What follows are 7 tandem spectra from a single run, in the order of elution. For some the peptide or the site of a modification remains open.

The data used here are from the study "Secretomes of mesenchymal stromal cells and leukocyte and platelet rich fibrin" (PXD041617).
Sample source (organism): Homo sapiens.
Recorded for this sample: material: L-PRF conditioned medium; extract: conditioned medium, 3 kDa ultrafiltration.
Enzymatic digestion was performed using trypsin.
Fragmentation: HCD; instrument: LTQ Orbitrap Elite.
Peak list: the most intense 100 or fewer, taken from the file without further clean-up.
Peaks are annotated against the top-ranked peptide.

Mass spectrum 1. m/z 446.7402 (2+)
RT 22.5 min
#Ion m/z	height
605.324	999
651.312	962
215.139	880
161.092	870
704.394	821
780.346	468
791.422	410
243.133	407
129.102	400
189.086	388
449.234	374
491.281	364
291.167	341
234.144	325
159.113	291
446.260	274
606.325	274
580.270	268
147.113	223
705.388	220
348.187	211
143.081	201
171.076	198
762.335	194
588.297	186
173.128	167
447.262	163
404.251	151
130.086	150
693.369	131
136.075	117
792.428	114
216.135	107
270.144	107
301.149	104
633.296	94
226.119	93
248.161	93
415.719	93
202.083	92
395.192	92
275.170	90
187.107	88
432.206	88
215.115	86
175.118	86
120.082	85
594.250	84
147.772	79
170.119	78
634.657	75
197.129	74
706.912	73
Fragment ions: 605.324 [y6]; 161.092 [a2]; 704.394 [y7]; 791.422 [y8]; 129.102 [y1-18]; 189.086 [b2]; 491.281 [y5]; 291.167 [y3]; 234.144 [y2]; 159.113 [int(SV-28)]; 606.325 [y6 isotope]; 147.113 [y1]; 171.076 [b2-18]; 588.297 [y6-17]; 404.251 [y4]; 130.086 [y1-17]; 792.428 [y8 isotope]; 216.135 [y2-18]; 270.144 [b3-18]; 301.149 [int(SVN)]; 202.083 [int(NS)]; 187.107 [int(SV)]
Peptide candidates:
1) TSVNSLGSK | 99%
Molecular formula: C36H65N11O15; Calculated mass: 891.4662 Da; Precursor error: -0.4 ppm; Backbone bonds with an ion: 8 of 8; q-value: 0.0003; Specificity: one end was not made by the enzyme

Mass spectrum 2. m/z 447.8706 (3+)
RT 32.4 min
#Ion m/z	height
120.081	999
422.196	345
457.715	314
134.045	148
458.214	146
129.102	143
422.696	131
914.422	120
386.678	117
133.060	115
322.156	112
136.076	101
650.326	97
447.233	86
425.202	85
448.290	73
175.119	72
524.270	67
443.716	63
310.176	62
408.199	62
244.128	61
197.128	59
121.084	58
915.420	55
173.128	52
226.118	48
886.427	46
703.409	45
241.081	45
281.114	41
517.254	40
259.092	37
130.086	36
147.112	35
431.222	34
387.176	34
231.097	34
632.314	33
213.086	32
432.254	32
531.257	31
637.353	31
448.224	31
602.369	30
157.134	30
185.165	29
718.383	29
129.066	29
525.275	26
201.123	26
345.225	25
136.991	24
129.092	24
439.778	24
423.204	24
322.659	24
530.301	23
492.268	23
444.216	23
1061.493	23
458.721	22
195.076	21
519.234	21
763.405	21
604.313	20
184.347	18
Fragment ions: 120.081 [immonium F]; 422.196 [b7^2]; 457.715 [b8^2]; 134.045 [y1]; 458.214 [b8^2 isotope]; 422.696 [b7^2 isotope]; 914.422 [b8]; 386.678 [b6^2]; 322.156 [b5^2]; 121.084 [immonium F isotope]; 915.420 [b8 isotope]; 886.427 [a8]; 281.114 [y2]; 431.222 [b3]; 213.086 [int(PD)]; 322.659 [b5^2 isotope]; 1061.493 [b9]
Peptide candidates:
1) HRHPDEAAFFD | 99%
Molecular formula: C60H80N18O18; Calculated mass: 1340.5898 Da; Precursor error: +0.1 ppm; Backbone bonds with an ion: 7 of 10; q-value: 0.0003; Specificity: one end was not made by the enzyme

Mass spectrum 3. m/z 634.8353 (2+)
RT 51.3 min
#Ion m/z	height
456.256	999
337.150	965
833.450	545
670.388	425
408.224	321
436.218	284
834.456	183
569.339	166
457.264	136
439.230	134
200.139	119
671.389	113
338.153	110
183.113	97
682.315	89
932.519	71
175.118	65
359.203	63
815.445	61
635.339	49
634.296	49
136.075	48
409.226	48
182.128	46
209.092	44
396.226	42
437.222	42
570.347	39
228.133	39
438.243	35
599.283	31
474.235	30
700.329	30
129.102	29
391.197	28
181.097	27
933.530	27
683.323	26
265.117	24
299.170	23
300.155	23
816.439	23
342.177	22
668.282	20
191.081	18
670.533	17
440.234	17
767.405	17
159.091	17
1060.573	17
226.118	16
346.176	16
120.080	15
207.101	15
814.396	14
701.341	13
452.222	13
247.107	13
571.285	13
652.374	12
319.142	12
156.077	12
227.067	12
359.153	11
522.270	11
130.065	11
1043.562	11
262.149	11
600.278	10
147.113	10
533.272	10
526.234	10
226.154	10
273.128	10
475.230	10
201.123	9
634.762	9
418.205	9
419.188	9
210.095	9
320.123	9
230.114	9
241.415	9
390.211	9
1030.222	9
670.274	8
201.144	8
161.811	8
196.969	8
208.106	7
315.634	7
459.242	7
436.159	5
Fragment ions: 456.256 [y4]; 337.150 [b3]; 833.450 [y7]; 670.388 [y6]; 408.224 [y7-18^2]; 436.218 [b4]; 834.456 [y7 isotope]; 569.339 [y5]; 439.230 [y4-17]; 200.139 [int(QV-28)]; 671.389 [y6 isotope]; 338.153 [b3 isotope]; 682.315 [b6-18]; 932.519 [y8]; 175.118 [y1]; 359.203 [y3]; 815.445 [y7-18]; 136.075 [immonium Y]; 209.092 [b2]; 437.222 [b4 isotope]; 570.347 [y5 isotope]; 228.133 [int(QV)]; 438.243 [y4-18]; 599.283 [b5]; 700.329 [b6]; 391.197 [int(QVY)]; 181.097 [a2]; 933.530 [y8 isotope]; 683.323 [b6-18 isotope]; 265.117 [int(YT)]; 342.177 [y3-17]; 191.081 [b2-18]; 440.234 [y4-17 isotope]; 1060.573 [y9]; 226.118 [int(PQ)]; 247.107 [int(YT-18)]; 571.285 [a5]; 652.374 [y6-18]; 319.142 [b3-18]; 262.149 [y2]; 418.205 [b4-18]; 419.188 [b4-17]; 210.095 [b2 isotope]; 320.123 [b3-17]; 201.144 [int(QV-28) isotope]
Peptide candidates:
1) (-18.01)-EPQVYTLPPSR | 75%

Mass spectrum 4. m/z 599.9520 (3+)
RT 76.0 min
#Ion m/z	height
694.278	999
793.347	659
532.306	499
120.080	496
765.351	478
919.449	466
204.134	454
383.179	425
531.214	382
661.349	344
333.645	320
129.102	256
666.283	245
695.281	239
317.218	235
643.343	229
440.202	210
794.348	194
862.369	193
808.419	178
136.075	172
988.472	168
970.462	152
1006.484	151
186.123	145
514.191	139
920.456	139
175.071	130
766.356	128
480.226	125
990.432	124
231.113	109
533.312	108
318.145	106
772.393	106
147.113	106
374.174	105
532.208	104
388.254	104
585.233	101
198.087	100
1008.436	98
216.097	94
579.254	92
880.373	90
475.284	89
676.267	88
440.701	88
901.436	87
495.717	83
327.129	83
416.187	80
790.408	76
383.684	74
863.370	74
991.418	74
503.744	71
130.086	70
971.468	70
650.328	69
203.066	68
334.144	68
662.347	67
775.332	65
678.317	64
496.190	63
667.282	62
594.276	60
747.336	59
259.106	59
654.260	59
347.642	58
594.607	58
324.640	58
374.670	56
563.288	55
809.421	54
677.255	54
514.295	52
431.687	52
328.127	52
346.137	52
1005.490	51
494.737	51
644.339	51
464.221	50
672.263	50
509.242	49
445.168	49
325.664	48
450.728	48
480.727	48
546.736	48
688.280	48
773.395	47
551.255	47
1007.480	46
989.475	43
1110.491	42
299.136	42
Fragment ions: 694.278 [b6]; 793.347 [b7]; 532.306 [y6]; 120.080 [immonium F]; 765.351 [a7]; 919.449 [y9-17]; 204.134 [y2]; 531.214 [b5]; 661.349 [y7]; 129.102 [y1-18]; 666.283 [a6]; 695.281 [b6 isotope]; 317.218 [y3]; 643.343 [y7-18]; 794.348 [b7 isotope]; 862.369 [b8]; 808.419 [y8]; 136.075 [immonium Y]; 988.472 [y10-17]; 186.123 [y2-18]; 514.191 [b5-17]; 920.456 [y9-17 isotope]; 175.071 [a2]; 766.356 [a7 isotope]; 990.432 [b9]; 533.312 [y6 isotope]; 147.113 [y1]; 388.254 [y4]; 198.087 [int(S(-18.01)Q)]; 216.097 [int(GSA)]; 475.284 [y5]; 676.267 [b6-18]; 495.717 [b9^2]; 416.187 [b4]; 790.408 [y8-18]; 863.370 [b8 isotope]; 130.086 [y1-17]; 203.066 [b2]; 662.347 [y7 isotope]; 775.332 [b7-18]; 667.282 [a6 isotope]; 594.276 [parent-17^3]; 347.642 [b6^2]; 594.607 [parent-17^3 isotope]; 809.421 [y8 isotope]; 677.255 [b6-17]; 514.295 [y6-18]; 431.687 [b8^2]; 1005.490 [y10]; 494.737 [y10-17^2]; 989.475 [y10-17 isotope]
Peptide candidates:
1) DSGRDYVS(-18.01)QFEGSALGK | 90%
Molecular formula: C77H116N22O28; Calculated mass: 1796.8329 Da; Precursor error: +0.7 ppm; Backbone bonds with an ion: 14 of 16; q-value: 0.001

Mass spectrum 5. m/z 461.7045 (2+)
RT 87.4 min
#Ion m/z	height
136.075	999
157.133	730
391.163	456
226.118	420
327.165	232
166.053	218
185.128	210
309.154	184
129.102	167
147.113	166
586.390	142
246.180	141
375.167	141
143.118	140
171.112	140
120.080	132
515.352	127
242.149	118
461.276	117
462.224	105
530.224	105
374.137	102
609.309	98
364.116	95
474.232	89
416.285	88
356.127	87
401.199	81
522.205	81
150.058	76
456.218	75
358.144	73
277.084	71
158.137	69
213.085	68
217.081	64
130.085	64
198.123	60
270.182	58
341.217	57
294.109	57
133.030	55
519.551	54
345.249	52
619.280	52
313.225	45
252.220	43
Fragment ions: 157.133 [a2]; 391.163 [y3]; 327.165 [y3-64]; 166.053 [y1]; 185.128 [b2]; 374.137 [y3-17]; 401.199 [b4]; 522.205 [y4]; 277.084 [y2-17]; 158.137 [a2 isotope]; 294.109 [y2]
Peptide candidates:
1) ALTDMPQM(+15.99) | 98%
Molecular formula: C37H63N9O14S2; Calculated mass: 921.3936 Da; Precursor error: +0.9 ppm; Backbone bonds with an ion: 5 of 7; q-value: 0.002; Specificity: one end was not made by the enzyme

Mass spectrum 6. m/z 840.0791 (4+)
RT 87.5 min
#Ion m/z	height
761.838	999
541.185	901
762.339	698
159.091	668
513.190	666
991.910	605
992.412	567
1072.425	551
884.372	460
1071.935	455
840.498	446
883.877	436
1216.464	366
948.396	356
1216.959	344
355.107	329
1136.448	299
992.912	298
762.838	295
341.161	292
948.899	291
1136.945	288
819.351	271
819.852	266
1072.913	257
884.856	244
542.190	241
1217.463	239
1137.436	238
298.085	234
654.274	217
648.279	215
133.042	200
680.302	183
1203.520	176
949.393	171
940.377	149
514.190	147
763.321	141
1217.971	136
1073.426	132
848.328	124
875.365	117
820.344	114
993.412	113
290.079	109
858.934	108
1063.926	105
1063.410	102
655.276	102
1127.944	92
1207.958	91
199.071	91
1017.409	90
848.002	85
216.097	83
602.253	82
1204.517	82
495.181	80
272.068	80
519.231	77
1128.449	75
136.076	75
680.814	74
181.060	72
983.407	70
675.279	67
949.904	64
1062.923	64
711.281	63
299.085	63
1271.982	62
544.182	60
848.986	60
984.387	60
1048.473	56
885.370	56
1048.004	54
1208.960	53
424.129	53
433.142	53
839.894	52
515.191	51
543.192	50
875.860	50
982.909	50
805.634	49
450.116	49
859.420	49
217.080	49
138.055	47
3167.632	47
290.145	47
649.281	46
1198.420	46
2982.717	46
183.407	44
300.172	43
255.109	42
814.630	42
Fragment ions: 761.838 [y12^2]; 541.185 [b5]; 762.339 [y12^2 isotope]; 159.091 [immonium W]; 513.190 [a5]; 991.910 [y16^2]; 992.412 [y16^2 isotope]; 884.372 [y14^2 isotope]; 1071.935 [y17^2]; 883.877 [y14^2]; 1216.464 [y19^2]; 948.396 [y15^2]; 1216.959 [y19^2 isotope]; 355.107 [b4]; 1136.448 [y18^2]; 992.912 [y16^2 2nd isotope]; 762.838 [y12^2 2nd isotope]; 341.161 [int(PGW)]; 948.899 [y15^2 isotope]; 1136.945 [y18^2 isotope]; 819.351 [y13^2]; 819.852 [y13^2 isotope]; 542.190 [b5 isotope]; 1217.463 [y19^2 2nd isotope]; 298.085 [b3]; 654.274 [b6]; 648.279 [y5]; 133.042 [immonium C(cam)]; 680.302 [y11^2]; 1203.520 [y10]; 949.393 [y15^2 2nd isotope]; 514.190 [a5 isotope]; 1217.971 [y19^2 3rd isotope]; 875.365 [y14-17^2]; 993.412 [y16^2 3rd isotope]; 290.079 [int(C(+57.02)E)]; 1063.410 [y17-17^2]; 655.276 [b6 isotope]; 1127.944 [y18-17^2]; 1207.958 [y19-17^2]; 199.071 [int(SE-18)]; 216.097 [int(SQ)]; 602.253 [y10^2]; 1204.517 [y10 isotope]; 272.068 [int(C(+57.02)E-18)]; 519.231 [y4]; 1128.449 [y18-17^2 isotope]; 136.076 [immonium Y]; 983.407 [y16-17^2]; 1062.923 [y17-18^2]; 711.281 [b7]; 299.085 [b3 isotope]; 1271.982 [y20-17^2]; 515.191 [a5 2nd isotope]; 543.192 [b5 2nd isotope]; 875.860 [y14-17^2 isotope]; 982.909 [y16-18^2]; 217.080 [int(SE)]; 649.281 [y5 isotope]; 1198.420 [b11-17]; 300.172 [int(WL)]
Peptide candidates:
1) C(+39.99)GPGWLGSQC(+57.02)EC(+57.02)SEEDYRPSQQDEC(+57.02)SPR | 70%

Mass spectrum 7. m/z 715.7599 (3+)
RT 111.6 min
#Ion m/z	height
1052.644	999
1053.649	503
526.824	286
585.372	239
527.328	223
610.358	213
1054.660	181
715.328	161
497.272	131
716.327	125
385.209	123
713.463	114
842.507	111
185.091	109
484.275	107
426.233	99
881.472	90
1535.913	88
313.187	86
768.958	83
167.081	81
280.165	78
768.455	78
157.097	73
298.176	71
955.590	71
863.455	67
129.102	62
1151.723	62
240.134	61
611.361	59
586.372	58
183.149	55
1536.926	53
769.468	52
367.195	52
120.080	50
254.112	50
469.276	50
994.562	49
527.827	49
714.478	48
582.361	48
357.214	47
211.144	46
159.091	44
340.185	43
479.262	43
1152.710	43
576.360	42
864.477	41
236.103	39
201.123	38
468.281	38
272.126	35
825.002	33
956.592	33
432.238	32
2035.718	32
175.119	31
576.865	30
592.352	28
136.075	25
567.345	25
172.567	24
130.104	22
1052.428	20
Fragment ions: 1052.644 [y9]; 1053.649 [y9 isotope]; 526.824 [y9^2]; 585.372 [y5]; 527.328 [y9^2 isotope]; 610.358 [b6]; 1054.660 [y9 2nd isotope]; 497.272 [b5]; 385.209 [int(LPSS)]; 713.463 [y6]; 842.507 [y7]; 185.091 [b2]; 484.275 [int(PSSLV)]; 426.233 [b4]; 881.472 [b9]; 1535.913 [y14]; 313.187 [int(LQA)]; 768.958 [y14^2 isotope]; 167.081 [b2-18]; 280.165 [b3-18]; 768.455 [y14^2]; 157.097 [a2]; 298.176 [b3]; 955.590 [y8]; 863.455 [b9-18]; 1151.723 [y10]; 611.361 [b6 isotope]; 586.372 [y5 isotope]; 183.149 [int(LP-28)]; 1536.926 [y14 isotope]; 254.112 [int(PSS-18)]; 469.276 [a5]; 994.562 [b10]; 527.827 [y9^2 2nd isotope]; 582.361 [a6]; 211.144 [int(LP)]; 340.185 [int(PLE)]; 479.262 [b5-18]; 576.360 [y10^2]; 201.123 [int(SL)]; 468.281 [int(PLEK)]; 272.126 [int(PSS)]; 825.002 [y15^2]; 956.592 [y8 isotope]; 175.119 [y1]; 576.865 [y10^2 isotope]; 592.352 [b6-18]
Peptide candidates:
1) PSLQALPSSLVPLEKPVTLR | 99%
Molecular formula: C98H169N25O28; Calculated mass: 2144.2569 Da; Precursor error: +0.5 ppm; Backbone bonds with an ion: 13 of 19; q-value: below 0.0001